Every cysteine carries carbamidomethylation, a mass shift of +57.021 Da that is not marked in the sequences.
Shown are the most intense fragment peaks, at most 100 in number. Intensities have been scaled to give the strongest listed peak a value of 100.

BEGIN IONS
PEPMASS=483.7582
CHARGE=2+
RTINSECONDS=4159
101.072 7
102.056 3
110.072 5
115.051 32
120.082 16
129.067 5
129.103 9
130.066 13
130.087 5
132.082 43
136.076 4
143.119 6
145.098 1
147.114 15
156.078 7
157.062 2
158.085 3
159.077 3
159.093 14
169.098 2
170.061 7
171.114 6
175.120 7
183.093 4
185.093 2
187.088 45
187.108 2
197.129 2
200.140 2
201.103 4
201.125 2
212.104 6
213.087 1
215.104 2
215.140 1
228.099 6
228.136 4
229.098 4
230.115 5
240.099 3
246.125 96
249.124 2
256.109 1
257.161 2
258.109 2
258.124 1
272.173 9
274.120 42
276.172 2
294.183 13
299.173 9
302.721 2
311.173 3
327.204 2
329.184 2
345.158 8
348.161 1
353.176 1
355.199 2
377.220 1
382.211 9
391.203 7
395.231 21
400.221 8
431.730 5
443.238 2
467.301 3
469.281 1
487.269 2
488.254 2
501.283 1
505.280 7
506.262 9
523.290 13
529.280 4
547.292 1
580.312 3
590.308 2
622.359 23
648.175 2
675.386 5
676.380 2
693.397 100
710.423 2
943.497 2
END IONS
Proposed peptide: SWAVQTFK (prob. 0.99)
Theoretical neutral mass: 965.4971 Da; Mass error: +4.9 ppm; Cleavages seen: 6 of 7; Protein: Nitric oxide synthase, inducible (NOS2, P35228); Species: Homo sapiens; Observed mass: 965.502 Da
Peak labels: 101.072 = immonium Q; 120.082 = immonium F; 129.103 = y1-H2O; 130.087 = y1-NH3; 143.119 = AV-CO internal; 147.114 = y1; 159.093 = immonium W; 171.114 = AV internal; 200.140 = VQ-CO internal; 212.104 = QT-H2O internal; 228.136 = VQ internal; 230.115 = QT internal; 246.125 = a2; 249.124 = TF internal; 256.109 = b2-H2O; 258.124 = WA internal; 274.120 = b2; 276.172 = y2-H2O; 294.183 = y2; 299.173 = AVQ internal; 311.173 = VQT-H2O internal; 329.184 = VQT internal; 345.158 = b3; 377.220 = y3-H2O; 395.231 = y3; 400.221 = AVQT internal; 431.730 = y7-NH3²⁺; 505.280 = y4-H2O; 506.262 = y4-NH3; 523.290 = y4; 622.359 = y5; 675.386 = y6-H2O; 693.397 = y6

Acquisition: The sample comes from Homo sapiens. Recorded for this sample: material: saliva; clinical group: healthy; fraction: 3. The protease used was trypsin. Spectra were acquired by HCD fragmentation.